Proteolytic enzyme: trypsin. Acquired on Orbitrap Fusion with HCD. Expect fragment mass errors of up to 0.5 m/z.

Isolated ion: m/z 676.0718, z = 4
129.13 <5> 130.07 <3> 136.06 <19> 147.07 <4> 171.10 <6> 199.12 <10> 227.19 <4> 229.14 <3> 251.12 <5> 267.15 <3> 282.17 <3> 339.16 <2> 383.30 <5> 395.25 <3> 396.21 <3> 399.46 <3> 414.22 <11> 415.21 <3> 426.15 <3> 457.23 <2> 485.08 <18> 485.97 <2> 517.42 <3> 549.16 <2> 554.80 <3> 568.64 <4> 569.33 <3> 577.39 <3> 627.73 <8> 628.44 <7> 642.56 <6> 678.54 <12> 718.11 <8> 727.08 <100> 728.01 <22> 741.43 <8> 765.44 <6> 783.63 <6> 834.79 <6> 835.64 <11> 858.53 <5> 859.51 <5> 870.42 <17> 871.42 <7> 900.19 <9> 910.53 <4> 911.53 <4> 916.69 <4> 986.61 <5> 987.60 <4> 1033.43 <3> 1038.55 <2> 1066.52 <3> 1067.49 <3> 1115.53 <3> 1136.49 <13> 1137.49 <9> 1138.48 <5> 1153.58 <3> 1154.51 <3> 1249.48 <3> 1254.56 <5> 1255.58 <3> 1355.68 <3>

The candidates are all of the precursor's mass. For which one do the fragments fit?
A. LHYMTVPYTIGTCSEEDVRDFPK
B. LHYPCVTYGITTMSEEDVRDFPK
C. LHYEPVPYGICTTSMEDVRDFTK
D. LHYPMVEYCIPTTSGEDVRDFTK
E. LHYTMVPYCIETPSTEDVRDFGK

D, that is, LHYPMVEYCIPTTSGEDVRDFTK.

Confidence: secure, 99%
Marked peaks:
y1 147.07
y3 395.25
y6 765.44
y6^2+ 383.30
y9 1066.52
y10 1153.58
y10^2+ 577.39
y11 1254.56
y11^2+ 627.73
y12 1355.68
y12^2+ 678.54
y13^2+ 727.08
y13^3+ 485.08
y14^2+ 783.63
b2 251.12
b3 414.22
b6 741.43
b7 870.42
b8 1033.43
b9 1136.49
b10 1249.48
y1-H2O 129.13
y13-H2O^2+ 718.11
b3-H2O 396.21
immonium Y 136.06
b3 iso1 415.21
b7 iso1 871.42
b9 iso1 1137.49
y10 iso1 1154.51
y11 iso1 1255.58